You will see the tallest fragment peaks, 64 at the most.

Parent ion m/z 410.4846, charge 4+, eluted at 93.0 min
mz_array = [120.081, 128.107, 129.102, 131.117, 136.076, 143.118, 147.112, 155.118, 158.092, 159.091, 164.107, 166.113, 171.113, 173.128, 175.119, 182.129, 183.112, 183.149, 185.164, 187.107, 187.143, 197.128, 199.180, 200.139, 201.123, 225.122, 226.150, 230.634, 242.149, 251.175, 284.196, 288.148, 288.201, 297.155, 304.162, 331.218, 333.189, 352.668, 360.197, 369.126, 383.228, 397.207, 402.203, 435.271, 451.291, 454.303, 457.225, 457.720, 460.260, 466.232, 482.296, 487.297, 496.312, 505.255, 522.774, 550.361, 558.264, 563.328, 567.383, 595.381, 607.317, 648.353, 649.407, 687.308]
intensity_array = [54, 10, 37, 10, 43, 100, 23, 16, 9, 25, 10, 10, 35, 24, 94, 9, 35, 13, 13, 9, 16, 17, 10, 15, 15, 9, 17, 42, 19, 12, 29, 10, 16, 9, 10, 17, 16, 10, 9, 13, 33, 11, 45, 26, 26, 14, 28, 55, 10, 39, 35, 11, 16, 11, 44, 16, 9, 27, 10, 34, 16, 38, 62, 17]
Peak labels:
y1-NH3+ 158.092
y2++ 166.113
y1+ 175.119
b3-H2O++ 183.112
y3++ 230.634
b2-NH3+ 251.175
y4++ 288.148
y2+ 331.218
y5++ 352.668
b3+ 383.228
y6++ 402.203
a4+ 454.303
y7-H2O++ 457.225
y7-NH3++ 457.720
y3+ 460.260
y7++ 466.232
b4+ 482.296
y8++ 522.774
y4-NH3+ 558.264
a5+ 567.383
b5+ 595.381
y5-NH3+ 687.308
Top hit: [Delta:H(2)C(2)]-LKDVLLQVEDERR [highly likely]
Modified residues: an acetaldehyde adduct on the N-terminus
Explained intensity: 40%
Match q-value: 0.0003
Protein match: Myosin-9 (Myh9, Q8VDD5)
Location: 1844-1856

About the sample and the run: The specimen is from Mus musculus. Sample details: material: whole brain lysate immunoprecipitate; treatment: control IgG IP; extract: gel plug in-gel tryptic digest. The protein sample was treated with trypsin for digestion. Instrument: Q Exactive Plus; fragmentation: HCD.